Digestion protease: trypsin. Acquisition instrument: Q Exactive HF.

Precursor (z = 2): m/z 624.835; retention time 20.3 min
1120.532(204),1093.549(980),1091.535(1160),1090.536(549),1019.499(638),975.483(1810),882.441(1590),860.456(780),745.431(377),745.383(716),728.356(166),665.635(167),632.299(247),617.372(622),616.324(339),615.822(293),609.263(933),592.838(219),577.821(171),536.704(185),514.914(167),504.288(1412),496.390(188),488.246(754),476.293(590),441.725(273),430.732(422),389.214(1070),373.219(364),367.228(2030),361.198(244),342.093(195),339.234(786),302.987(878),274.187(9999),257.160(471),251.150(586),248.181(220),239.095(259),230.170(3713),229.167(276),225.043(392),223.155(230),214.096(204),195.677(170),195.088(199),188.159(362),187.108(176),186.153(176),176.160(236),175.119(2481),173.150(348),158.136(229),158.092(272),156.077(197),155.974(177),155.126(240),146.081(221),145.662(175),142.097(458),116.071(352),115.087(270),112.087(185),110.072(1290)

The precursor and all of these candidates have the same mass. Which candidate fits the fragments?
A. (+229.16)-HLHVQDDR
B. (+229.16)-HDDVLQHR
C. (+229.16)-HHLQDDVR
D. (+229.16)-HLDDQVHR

The answer is C.

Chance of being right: 99%
Assignments: immonium H (110.072); immonium R-17 (112.087); y1-17 (158.092); y1 (175.119); HL-28 internal (223.155); cleaved tag (230.170); HL internal (251.150); y2-17 (257.160); y2 (274.187); a1 (339.234); b1 (367.228); b4^2 (373.219); y3 (389.214); b5^2 (430.732); y7^2 (441.725); a2 (476.293); b6^2 (488.246); b2 (504.288); p-17^2 (616.324); b3 (617.372); y5 (632.299); y6-17 (728.356); y6 (745.383); b4 (745.431); b5 (860.456); y7 (882.441); b6 (975.483)